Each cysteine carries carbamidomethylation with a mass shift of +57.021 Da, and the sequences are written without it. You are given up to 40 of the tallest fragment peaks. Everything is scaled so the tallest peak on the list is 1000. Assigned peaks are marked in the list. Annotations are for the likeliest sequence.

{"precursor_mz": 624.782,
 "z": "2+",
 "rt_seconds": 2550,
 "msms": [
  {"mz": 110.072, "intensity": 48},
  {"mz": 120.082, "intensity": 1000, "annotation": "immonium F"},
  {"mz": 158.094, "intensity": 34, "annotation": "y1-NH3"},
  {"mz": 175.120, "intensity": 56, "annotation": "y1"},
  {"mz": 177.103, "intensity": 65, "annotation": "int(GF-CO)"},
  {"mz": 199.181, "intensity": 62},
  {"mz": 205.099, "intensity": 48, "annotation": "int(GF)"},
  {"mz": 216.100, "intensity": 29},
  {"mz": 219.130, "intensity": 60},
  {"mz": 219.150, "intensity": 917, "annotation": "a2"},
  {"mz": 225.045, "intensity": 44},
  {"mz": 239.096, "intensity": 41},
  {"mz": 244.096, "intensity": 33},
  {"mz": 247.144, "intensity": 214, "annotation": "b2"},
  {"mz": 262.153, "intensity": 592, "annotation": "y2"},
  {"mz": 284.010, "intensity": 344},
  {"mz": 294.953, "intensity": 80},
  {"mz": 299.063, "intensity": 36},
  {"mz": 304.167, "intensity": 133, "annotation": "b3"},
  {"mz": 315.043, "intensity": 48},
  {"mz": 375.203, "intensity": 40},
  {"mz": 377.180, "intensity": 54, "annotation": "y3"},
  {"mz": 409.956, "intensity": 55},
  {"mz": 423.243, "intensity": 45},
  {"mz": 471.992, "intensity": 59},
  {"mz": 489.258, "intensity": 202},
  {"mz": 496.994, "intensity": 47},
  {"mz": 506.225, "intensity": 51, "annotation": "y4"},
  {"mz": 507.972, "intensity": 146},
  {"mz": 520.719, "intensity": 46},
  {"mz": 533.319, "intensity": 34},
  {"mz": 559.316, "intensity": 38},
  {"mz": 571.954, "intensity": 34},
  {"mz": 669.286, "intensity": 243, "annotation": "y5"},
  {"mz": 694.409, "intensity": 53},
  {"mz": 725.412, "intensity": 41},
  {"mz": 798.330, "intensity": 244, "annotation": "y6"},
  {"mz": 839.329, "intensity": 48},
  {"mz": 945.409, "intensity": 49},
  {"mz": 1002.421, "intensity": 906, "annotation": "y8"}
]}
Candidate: FVGFEYEDSR, probability 99%
Backbone bonds with an ion: 8 of 9; Species: Homo sapiens; Stretches of unproven order: F1-V2

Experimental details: Sample origin: Homo sapiens. Note that fragmentation was by HCD.